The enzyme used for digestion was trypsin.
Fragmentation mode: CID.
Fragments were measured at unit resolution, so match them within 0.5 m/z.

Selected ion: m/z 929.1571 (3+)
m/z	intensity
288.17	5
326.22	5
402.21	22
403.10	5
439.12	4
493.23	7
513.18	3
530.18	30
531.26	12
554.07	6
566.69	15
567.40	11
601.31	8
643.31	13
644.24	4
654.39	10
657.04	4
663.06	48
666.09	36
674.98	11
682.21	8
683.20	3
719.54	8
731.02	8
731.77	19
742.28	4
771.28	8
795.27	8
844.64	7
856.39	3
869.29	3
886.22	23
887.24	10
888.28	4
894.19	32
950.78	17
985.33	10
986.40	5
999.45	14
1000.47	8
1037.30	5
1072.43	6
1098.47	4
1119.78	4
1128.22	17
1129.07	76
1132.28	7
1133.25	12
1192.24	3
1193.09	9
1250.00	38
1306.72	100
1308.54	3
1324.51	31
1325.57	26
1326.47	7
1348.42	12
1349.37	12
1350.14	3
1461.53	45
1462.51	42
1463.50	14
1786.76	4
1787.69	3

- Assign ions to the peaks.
    288.17 y2
  402.21 y3
  403.10 y3 isotope
  513.18 y4-NH3
  530.18 y4
  531.26 y4 isotope
  566.69 b8^2+
  643.31 y5
  644.24 y5 isotope
  663.06 y11^2+
  674.98 b10^2+
  719.54 y12^2+
  731.77 b11^2+
  742.28 b5
  771.28 y6
  856.39 b6
  869.29 y7-NH3
  886.22 y7
  887.24 y7 isotope
  894.19 b14^2+
  950.78 b15^2+
  985.33 b7
  986.40 b7 isotope
  999.45 y8
  1000.47 y8 isotope
  1098.47 y9
  1129.07 b18^2+
  1132.28 b8
  1193.09 b19^2+
  1250.00 b20^2+
  1324.51 y11
  1325.57 y11 isotope
  1348.42 b10
  1349.37 b10 isotope
  1461.53 b11
  1462.51 b11 isotope
  1786.76 b14
  1787.69 b14 isotope

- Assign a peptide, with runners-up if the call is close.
  (tmt)-LDLGNNEFSELPEVLDQIQNLR
Conf.: confident, 99%
Lower-ranked matches: -

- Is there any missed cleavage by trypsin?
  No, none.